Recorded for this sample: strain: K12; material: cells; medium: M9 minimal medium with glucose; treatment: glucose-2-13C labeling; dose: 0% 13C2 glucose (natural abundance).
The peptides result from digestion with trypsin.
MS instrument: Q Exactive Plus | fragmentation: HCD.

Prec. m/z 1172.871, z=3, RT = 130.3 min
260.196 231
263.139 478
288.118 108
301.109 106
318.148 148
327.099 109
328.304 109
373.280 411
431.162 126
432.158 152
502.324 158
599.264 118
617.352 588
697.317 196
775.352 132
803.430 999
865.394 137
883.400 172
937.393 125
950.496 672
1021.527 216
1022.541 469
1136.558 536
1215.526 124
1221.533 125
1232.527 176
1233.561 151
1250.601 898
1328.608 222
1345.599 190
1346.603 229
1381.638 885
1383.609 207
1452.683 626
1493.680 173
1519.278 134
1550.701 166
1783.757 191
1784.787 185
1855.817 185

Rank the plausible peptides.
YVFTGEWYEGLFGLADSEAMNDAFWDELLK
Est. probability: 99%

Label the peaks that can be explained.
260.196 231 y2
263.139 478 b2
288.118 108 TGE internal
301.109 106 unknown
318.148 148 unknown
327.099 109 unknown
328.304 109 unknown
373.280 411 y3
431.162 126 unknown
432.158 152 unknown
502.324 158 y4
599.264 118 unknown
617.352 588 y5
697.317 196 b6
775.352 132 unknown
803.430 999 y6
865.394 137 b7-H2O
883.400 172 b7
937.393 125 unknown
950.496 672 y7
1021.527 216 y8
1022.541 469 unknown
1136.558 536 y9
1215.526 124 unknown
1221.533 125 unknown
1232.527 176 b10
1233.561 151 y10-NH3
1250.601 898 y10
1328.608 222 unknown
1345.599 190 b11
1346.603 229 b11 isotope
1381.638 885 y11
1383.609 207 unknown
1452.683 626 y12
1493.680 173 unknown
1519.278 134 unknown
1550.701 166 unknown
1783.757 191 y15
1784.787 185 unknown
1855.817 185 unknown